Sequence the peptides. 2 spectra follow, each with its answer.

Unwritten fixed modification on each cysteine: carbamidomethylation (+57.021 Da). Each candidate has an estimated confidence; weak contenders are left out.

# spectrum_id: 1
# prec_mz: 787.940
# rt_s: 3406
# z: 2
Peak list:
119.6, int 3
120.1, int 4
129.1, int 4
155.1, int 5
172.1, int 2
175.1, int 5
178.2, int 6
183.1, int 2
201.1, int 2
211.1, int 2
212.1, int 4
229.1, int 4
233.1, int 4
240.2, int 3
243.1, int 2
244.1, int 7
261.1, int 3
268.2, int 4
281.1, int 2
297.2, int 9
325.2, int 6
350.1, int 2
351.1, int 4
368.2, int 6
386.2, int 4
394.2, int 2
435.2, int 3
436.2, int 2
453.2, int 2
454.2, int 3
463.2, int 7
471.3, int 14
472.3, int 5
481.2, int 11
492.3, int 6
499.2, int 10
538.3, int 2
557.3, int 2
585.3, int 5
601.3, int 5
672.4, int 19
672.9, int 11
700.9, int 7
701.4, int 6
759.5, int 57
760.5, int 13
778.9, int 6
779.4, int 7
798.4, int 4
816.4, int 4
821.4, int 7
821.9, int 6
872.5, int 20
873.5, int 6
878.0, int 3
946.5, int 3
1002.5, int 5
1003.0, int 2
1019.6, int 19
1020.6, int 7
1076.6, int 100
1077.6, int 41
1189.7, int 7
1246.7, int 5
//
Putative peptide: SAQVLGFLRSWTPL
Certainty: 90%
Modified residues: none
Cleavages seen: 6 of 13
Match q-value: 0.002
Specificity: one end was not made by the enzyme
Explained peaks: 120.1 immonium F; 211.1 y2-H2O; 229.1 y2; 368.2 b4-H2O; 386.2 b4; 471.3 a5; 481.2 b5-H2O; 499.2 b5; 585.3 y5-H2O; 759.5 y6; 760.5 y6 isotope; 778.9 prec-H2O^2+; 798.4 b8-H2O; 816.4 b8; 872.5 y7; 873.5 y7 isotope; 1002.5 y8-NH3; 1019.6 y8; 1020.6 y8 isotope; 1076.6 y9; 1077.6 y9 isotope; 1189.7 y10

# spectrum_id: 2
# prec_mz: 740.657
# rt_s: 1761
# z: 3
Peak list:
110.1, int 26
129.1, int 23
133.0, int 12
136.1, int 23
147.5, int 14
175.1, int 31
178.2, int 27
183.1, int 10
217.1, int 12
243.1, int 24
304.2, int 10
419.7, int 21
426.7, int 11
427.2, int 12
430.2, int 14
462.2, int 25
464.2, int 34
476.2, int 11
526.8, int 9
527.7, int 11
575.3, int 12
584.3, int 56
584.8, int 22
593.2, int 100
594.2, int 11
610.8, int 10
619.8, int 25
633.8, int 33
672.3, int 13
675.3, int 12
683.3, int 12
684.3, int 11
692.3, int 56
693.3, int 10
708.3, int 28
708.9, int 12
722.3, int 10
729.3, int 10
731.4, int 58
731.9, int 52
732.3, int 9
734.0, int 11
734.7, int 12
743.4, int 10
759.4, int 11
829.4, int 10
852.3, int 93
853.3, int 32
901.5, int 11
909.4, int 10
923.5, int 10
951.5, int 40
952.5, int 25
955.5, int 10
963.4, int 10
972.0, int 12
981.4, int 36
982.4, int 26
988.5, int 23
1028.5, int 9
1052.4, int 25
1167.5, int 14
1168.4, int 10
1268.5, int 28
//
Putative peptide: TYYFCTDTGKEMELWM[+15.9949]K isolated at M+1
Certainty: 90%
Other contenders: TYYFCTDTGKEM[+15.9949]ELWMK isolated at M+1 [10%]
The fragments leave the site open.
Modified residues: oxidation on M16
Cleavages seen: 8 of 16
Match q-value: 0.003
Explained peaks, assuming the first: 129.1 y1-H2O; 136.1 immonium Y; 427.2 y6^2+; 462.2 y3-H2O or y11^3+; 526.8 b8^2+; 575.3 b4 or y4-H2O; 584.3 y9^2+; 593.2 y4; 594.2 y4 isotope; 692.3 y11^2+; 722.3 y5; 853.3 y6; 951.5 b7; 952.5 b7 isotope; 963.4 b15^2+; 982.4 y7; 1052.4 b8; 1167.5 y9; 1168.4 y9 isotope; 1268.5 y10

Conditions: Sample conditions: run type: standard; material: synthetic tryptic peptide pool. The instrument was Orbitrap Fusion ETD, and the fragmentation method was HCD. The fragment scans are low resolution (about ±0.5 m/z). No biological sample was used; the peptides were synthesised.